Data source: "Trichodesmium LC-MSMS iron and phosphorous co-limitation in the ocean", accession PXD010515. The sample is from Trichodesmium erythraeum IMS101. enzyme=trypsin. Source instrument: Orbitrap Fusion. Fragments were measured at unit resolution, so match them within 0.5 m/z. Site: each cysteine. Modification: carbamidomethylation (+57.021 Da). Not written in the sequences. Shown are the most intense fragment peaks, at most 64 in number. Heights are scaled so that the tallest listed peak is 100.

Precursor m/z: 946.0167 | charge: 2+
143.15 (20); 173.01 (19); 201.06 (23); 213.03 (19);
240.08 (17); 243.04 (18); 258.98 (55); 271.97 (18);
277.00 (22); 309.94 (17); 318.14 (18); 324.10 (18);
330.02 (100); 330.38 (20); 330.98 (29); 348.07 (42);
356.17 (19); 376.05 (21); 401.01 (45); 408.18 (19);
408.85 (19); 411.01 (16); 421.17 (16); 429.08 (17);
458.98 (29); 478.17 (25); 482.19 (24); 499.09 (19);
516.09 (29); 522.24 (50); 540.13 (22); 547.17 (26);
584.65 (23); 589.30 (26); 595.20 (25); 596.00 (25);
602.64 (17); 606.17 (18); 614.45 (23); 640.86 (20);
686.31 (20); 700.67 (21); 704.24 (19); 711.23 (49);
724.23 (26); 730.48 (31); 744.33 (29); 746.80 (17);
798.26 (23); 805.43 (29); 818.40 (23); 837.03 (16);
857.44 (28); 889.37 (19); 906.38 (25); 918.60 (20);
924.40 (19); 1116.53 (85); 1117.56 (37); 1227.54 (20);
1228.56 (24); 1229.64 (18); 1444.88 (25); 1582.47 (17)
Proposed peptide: EM(ox)AVSLQPLTGLLDFIK
Estimated confidence: probable
Formula: C86H143N19O26S
Calculated monoisotopic mass: 1890.0172 Da
Mass error: +0.9 ppm
Cleavages seen: 7 of 16
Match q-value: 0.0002
From protein: HAD-superfamily hydrolase, subfamily IA, variant 3 (Tery_0409, Q119F1)
Position in protein: 78-94
Protein's organism: Trichodesmium erythraeum
Measured neutral mass: 1890.019 Da
Assigned peaks:
y2-NH3: 243.04
b2-H2O: 258.98
b2: 277.00
b3-H2O: 330.02
b3: 348.07
b4-H2O: 429.08
b5-H2O: 516.09
y4: 522.24
y6-H2O: 730.48
y7: 805.43
y8: 906.38
y10: 1116.53
y10 M+1: 1117.56
y13: 1444.88